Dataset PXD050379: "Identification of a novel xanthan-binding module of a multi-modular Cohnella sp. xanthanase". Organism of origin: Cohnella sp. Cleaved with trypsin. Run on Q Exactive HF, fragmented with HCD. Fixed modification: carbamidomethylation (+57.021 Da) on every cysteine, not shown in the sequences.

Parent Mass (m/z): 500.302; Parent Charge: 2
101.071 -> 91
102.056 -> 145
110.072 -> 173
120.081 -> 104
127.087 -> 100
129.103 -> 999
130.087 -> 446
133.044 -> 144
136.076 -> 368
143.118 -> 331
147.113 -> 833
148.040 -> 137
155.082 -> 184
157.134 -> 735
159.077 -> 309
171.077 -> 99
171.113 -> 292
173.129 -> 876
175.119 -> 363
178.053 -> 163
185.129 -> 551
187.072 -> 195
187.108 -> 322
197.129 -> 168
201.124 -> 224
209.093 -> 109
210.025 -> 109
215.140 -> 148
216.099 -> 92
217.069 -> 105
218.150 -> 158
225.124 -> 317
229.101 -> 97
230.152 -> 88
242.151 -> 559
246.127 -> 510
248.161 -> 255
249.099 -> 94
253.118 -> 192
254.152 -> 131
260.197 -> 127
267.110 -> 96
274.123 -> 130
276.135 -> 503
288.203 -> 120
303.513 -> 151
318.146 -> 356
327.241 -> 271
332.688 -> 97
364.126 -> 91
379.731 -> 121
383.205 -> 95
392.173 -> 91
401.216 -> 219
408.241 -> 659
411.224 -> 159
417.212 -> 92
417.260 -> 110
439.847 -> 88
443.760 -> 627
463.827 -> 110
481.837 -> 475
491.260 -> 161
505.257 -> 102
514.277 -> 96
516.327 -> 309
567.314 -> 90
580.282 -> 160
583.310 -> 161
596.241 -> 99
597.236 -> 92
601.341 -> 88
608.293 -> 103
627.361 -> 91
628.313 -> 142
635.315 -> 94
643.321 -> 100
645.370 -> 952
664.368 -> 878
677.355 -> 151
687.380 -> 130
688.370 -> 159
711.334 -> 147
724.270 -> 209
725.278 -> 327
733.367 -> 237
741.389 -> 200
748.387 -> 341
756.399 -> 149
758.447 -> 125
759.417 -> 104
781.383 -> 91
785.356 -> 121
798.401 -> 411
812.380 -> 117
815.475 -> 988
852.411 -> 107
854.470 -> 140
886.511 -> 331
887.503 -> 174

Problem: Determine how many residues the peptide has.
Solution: Residues: 9.

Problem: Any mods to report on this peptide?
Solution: None to report.

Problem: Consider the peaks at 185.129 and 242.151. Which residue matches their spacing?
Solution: The residue matching the gap of 57.022 is glycine (G), residue mass 57.021.

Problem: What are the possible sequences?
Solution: LAGIEVNRK
Probability: 99%
Next best: none found

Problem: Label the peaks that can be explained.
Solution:
102.056 Imm-E
129.103 y1-18
130.087 y1-17
147.113 y1
157.134 a2
185.129 b2
242.151 b3
379.731 y6^2
408.241 y7^2
417.260 y3
443.760 y8^2
516.327 y4
627.361 y5-18
645.370 y5
758.447 y6
815.475 y7
886.511 y8

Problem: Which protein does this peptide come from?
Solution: Large ribosomal subunit protein bL20 (rplT, A0A3D9IX36, Cohnella phaseoli), residues 85 to 93 (other genes whose proteins hold it: 1).

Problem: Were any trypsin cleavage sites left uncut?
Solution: Missed cleavages: 1; C-terminal to R8.

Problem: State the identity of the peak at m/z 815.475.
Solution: The peak at m/z 815.475 comes from y7, that is, the last 7 residues (GIEVNRK), charge 1+.